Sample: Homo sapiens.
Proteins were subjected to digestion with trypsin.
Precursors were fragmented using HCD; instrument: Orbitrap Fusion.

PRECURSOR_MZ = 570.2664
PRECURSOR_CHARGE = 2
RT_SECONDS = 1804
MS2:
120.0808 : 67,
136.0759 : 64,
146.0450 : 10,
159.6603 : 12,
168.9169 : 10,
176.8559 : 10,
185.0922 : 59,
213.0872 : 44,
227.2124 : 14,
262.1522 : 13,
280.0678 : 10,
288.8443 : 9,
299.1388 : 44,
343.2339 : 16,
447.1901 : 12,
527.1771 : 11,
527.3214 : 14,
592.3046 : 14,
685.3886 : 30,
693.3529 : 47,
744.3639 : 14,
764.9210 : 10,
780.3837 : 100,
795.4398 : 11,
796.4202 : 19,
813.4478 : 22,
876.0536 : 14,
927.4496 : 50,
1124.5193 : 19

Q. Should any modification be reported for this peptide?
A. No reportable modification.

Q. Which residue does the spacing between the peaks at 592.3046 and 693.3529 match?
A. The difference is 101.0483, which corresponds to threonine (T), residue mass 101.0477.

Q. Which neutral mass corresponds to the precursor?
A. 1138.518 Da. Working: subtract the proton mass 1.00728 from the m/z, then multiply by 2.

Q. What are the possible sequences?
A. DPFSTTQTSR
Certainty: 99%

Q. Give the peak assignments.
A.
262.1522  y2
592.3046  y5
693.3529  y6
780.3837  y7
927.4496  y8
213.0872  b2
447.1901  b4
185.0922  a2
120.0808  Imm-F

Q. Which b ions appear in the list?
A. b2 and b4.

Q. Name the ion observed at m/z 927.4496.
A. The peak at m/z 927.4496 is assigned to y8, which represents the last 8 residues (FSTTQTSR), charge 1+.

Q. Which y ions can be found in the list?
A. y2, y5, y6, y7 and y8.

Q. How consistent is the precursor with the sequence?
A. theoretical_mz=570.2700; error=-6.3 ppm.